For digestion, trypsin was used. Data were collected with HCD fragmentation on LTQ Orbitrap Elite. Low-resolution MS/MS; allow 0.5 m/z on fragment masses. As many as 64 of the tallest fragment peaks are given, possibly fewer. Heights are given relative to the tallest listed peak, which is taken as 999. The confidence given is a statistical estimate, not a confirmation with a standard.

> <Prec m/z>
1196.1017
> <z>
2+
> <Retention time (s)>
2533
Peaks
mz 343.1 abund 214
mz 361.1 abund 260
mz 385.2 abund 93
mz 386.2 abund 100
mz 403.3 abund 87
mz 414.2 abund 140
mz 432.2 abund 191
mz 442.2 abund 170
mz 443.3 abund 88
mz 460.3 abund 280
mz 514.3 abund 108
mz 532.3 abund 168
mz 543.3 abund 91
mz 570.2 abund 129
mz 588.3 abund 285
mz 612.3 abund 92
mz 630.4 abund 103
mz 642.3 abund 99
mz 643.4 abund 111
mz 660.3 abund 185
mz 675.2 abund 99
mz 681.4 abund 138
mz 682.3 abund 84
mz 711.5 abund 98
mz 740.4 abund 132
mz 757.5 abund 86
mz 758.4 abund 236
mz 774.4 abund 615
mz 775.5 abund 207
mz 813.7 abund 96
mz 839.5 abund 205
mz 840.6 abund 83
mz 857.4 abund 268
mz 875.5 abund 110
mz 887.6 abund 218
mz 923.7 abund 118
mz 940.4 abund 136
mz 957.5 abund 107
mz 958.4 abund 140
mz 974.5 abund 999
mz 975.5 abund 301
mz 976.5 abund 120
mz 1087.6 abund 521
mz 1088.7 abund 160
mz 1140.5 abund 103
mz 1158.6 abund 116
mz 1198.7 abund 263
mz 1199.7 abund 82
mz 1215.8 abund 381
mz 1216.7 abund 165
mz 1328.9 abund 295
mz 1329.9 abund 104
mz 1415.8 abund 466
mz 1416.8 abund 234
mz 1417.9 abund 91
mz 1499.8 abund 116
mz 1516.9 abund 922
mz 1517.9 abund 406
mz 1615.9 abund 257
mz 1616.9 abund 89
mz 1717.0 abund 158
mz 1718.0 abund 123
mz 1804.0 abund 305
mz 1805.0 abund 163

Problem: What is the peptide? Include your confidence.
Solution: SGTDVQSTVTSLQISINQEQQK 0.99

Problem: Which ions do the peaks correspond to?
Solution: 343.1: b4-H2O; 361.1: b4; 385.2: y3-H2O; 403.3: y3; 442.2: b5-H2O; 460.3: b5; 514.3: y4-H2O; 532.3: y4; 588.3: b6; 642.3: y5-H2O; 643.4: y5-NH3; 660.3: y5; 675.2: b7; 757.5: y6-NH3; 758.4: b8-H2O; 774.4: y6; 775.5: y6 isotope; 857.4: b9-H2O; 875.5: b9; 887.6: y7; 957.5: y8-NH3 or y17-H2O++; 958.4: b10-H2O; 974.5: y8; 975.5: y8 isotope; 976.5: b10; 1087.6: y9; 1088.7: y9 isotope; 1158.6: b12-H2O; 1198.7: y10-NH3; 1199.7: y10-NH3 isotope; 1215.8: y10; 1216.7: y10 isotope; 1328.9: y11; 1329.9: y11 isotope; 1415.8: y12; 1416.8: y12 isotope; 1499.8: y13-NH3; 1516.9: y13; 1517.9: y13 isotope; 1615.9: y14; 1616.9: y14 isotope; 1717.0: y15; 1718.0: y15 isotope; 1804.0: y16; 1805.0: y16 isotope

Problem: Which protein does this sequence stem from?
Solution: Outer membrane efflux protein (Ccel_3395, B8I1P8, Ruminiclostridium cellulolyticum), residues 155 to 176.